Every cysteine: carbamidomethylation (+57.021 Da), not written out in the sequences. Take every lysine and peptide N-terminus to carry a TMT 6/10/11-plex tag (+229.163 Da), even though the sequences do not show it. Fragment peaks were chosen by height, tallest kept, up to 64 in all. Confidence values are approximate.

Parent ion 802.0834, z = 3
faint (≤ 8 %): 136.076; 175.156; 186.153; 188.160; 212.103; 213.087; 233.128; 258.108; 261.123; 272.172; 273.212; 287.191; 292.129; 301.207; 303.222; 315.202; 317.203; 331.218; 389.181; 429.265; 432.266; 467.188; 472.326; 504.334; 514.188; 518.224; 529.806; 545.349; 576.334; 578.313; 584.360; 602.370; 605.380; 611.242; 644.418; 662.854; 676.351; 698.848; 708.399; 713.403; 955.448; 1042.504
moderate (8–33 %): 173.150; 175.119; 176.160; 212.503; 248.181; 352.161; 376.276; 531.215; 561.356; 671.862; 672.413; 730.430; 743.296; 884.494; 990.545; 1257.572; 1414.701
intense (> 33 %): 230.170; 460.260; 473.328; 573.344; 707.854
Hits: {"TEIVPDRDGSDPYQEPK": 0.99}
PTMs: only the fixed ones; Chemical formula: C99[13C]8H168N24[15N]2O36; Calculated monoisotopic mass: 2403.2324 Da; Mass error: -1.7 ppm; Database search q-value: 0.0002; Neutral mass: 2403.228 Da; Residues whose order the peaks leave open: P5-D6, R7-D8, G9-D11, P12-Y13
Fragment matches: 230.170 is whole tag | 473.328 is y2 | 707.854 is b11^2 | 573.344 is b3 | 460.260 is b2 | 672.413 is b4 | 376.276 is y1 | 990.545 is y6 | 884.494 is b6 | 730.430 is y4 | 1414.701 is b11 | 545.349 is a3 | 331.218 is b1 | 303.222 is a1 | 713.403 is y4-17 | 578.313 is b8^2 | 602.370 is y3 | 136.076 is immonium Y | 584.360 is y3-18 | 518.224 is int(PYQE) | 213.087 is int(PD) | 432.266 is a2 | 389.181 is int(PYQ) | 644.418 is a4 | 258.108 is int(QE) | 261.123 is int(PY) | 698.848 is b11-18^2 | 292.129 is int(YQ) | 233.128 is int(PY-28)

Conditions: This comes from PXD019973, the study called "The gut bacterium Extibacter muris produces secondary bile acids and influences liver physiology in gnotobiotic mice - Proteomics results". The origin of the sample is Mus musculus. Conditions of this sample: material: liver. Digestion of the proteins employed trypsin. The measurements were made on Q Exactive HF.